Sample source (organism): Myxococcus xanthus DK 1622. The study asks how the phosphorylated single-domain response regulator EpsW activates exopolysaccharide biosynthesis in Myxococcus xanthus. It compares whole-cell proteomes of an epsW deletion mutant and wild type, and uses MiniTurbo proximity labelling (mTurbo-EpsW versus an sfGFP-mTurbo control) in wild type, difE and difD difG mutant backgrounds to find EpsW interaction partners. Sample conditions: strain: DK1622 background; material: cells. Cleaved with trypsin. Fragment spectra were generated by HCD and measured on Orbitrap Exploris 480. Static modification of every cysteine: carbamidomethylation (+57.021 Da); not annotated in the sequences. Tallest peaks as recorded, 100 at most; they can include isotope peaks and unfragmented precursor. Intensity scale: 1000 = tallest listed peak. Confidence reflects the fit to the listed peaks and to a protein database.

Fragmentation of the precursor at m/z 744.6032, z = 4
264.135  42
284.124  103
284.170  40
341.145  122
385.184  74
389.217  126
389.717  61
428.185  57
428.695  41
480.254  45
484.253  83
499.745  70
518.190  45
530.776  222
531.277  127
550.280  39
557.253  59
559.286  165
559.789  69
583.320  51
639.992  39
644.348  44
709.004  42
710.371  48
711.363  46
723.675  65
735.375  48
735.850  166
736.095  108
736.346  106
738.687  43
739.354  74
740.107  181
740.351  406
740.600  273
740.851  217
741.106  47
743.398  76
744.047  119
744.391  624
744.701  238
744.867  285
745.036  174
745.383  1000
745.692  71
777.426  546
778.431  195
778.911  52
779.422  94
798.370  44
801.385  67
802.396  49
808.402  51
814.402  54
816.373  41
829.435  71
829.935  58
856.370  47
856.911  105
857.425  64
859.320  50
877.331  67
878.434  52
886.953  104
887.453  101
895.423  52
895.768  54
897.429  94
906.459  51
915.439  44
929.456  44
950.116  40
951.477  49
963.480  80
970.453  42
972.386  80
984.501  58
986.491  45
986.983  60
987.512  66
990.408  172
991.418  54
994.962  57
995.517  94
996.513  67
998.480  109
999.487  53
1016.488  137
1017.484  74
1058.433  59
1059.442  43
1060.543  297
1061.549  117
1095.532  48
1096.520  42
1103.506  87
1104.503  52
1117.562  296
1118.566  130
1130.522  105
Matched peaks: 284.170 [y2], 995.517 [y9], 778.911 [y14++], 829.435 [y15++], 886.953 [y16++], 986.491 [y18++], 1095.532 [y20++], 895.423 [y24+++], 878.434 [y16-NH3++], 518.190 [b4-H2O], 428.185 [b7-H2O++], 1058.433 [b9-NH3], 264.135 [a2], 740.107 [parent-H2O++++], 740.351 [parent-NH3++++], 740.600 [parent-NH3++++ isotope], 740.851 [parent-NH3++++ 2nd isotope], 741.106 [parent-NH3++++ 3rd isotope], 829.935 [y15++ isotope], 887.453 [y16++ isotope], 996.513 [y9 isotope], 1059.442 [b9-NH3 isotope]
What it could be:
1. QYEDLHSMAQDTANTFKGDINIQAHK	90%
Chemical formula: C127H195N37O44S
Calculated mass: 2974.3879 Da
Precursor error: -1.4 ppm
Matched intensity: 20%
Bonds covered: 8 of 25
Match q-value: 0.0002
Source protein: Adventurous gliding motility protein AglS (aglS, Q1CX96)
Protein's organism: Myxococcus xanthus
Neutral mass: 2974.384 Da
Another precursor seems to contribute: AAVEGETGTVTVGPGEPTVSAFR [z=3] - 480.254 [y4], 557.253 [b6], 777.426 [y7], 816.373 [b9], 915.439 [b10], 1016.488 [b11], 1060.543 [y10], 1117.562 [y11]